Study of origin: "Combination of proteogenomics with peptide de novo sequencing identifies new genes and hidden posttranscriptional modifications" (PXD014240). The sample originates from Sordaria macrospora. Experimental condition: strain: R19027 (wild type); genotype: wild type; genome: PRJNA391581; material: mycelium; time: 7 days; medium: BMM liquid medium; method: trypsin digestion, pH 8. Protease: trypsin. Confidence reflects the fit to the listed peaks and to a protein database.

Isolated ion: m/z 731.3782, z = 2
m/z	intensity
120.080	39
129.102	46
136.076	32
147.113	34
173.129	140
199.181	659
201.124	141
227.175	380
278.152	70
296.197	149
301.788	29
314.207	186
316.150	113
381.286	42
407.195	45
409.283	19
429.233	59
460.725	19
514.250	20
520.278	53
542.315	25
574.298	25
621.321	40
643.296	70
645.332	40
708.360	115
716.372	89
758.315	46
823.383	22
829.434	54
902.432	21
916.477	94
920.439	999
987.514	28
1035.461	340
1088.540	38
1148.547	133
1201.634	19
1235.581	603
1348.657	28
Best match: ILSLDPDSTLEMK
Est. probability: 0.99
Mods: none; Molecular formula: C63H108N14O23S; Mass error: -1.0 ppm; Intensity explained: 89%; From protein: Pre-mRNA-splicing factor RSE1 (SMACR_08834, A0A8S8Z9V9); Location: 634-646; Neutral mass: 1460.742 Da; Order not shown by the fragments: none
Peak labels: y(1)-H2O 129.10, y(1) 147.11, internal LS-CO 173.13, a(2) 199.18, internal LS 201.12, b(2) 227.18, y(2) 278.15, b(3)-H2O 296.20, b(3) 314.21, internal SLD 316.15, y(3) 407.20, b(4)-H2O 409.28, internal LSLD 429.23, y(8)^2 460.73, internal PDSTL 514.25, y(4) 520.28, b(5) 542.32, y(5) 621.32, internal PDSTLE 643.30, y(6) 708.36, y(7) 823.38, y(8)-H2O 902.43, y(8) 920.44, y(9) 1035.46, y(10) 1148.55, y(11) 1235.58, y(12) 1348.66
Apparently also in the isolation window: LLTFASLAASTPNR/2 at m/z 731.41, with y(6) 645.33, y(7) 716.37, y(9) 916.48, y(10) 987.51